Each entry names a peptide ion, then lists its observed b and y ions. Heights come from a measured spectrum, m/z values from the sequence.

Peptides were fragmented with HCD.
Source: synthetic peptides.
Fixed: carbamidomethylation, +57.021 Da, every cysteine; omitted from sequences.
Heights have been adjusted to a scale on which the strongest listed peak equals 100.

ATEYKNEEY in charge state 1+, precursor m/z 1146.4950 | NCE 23
302.135 10 <b(3)>; 465.198 26 <b(4)>; 593.293 26 <b(5)>; 682.304 19 <y(5)>; 707.336 29 <b(6)>;
836.378 60 <b(7)>; 845.368 31 <y(6)>; 965.421 100 <b(8)>; 974.410 11 <y(7)>

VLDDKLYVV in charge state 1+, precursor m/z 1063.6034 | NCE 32
213.160 21 <b(2)>; 217.155 1 <y(2)>; 328.187 14 <b(3)>; 443.214 28 <b(4)>; 571.309 39 <b(5)>;
621.397 6 <y(5)>; 684.393 100 <b(6)>; 736.424 3 <y(6)>; 847.456 61 <b(7)>; 851.451 1 <y(7)>;
946.524 31 <b(8)>; 964.535 2 <y(8)>

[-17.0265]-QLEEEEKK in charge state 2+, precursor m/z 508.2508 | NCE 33
147.113 72 <y(1)>; 225.123 64 <b(2)>; 275.208 97 <y(2)>; 331.671 10 <y(5)++>; 354.166 53 <b(3)>;
396.193 31 <y(6)++>; 404.250 44 <y(3)>; 452.735 12 <y(7)++>; 483.209 27 <b(4)>; 533.293 61 <y(4)>;
612.251 13 <b(5)>; 662.336 100 <y(5)>; 741.294 4 <b(6)>; 791.378 53 <y(6)>; 869.389 4 <b(7)>

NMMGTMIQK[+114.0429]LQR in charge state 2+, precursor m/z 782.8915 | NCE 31
175.119 17 <y(1)>; 246.091 60 <b(2)>; 303.178 19 <y(2)>; 377.131 27 <b(3)>; 416.262 18 <y(3)>;
434.153 5 <b(4)>; 450.275 2 <y(6)++>; 515.795 3 <y(7)++>; 535.200 6 <b(5)>; 566.319 3 <y(8)++>;
594.830 8 <y(9)++>; 658.399 25 <y(4)>; 660.350 20 <y(10)++>; 666.241 4 <b(6)>; 725.870 13 <y(11)++>;
786.458 64 <y(5)>; 899.542 54 <y(6)>; 1030.583 44 <y(7)>; 1131.630 23 <y(8)>; 1149.521 2 <b(9)>;
1188.652 100 <y(9)>; 1319.692 45 <y(10)>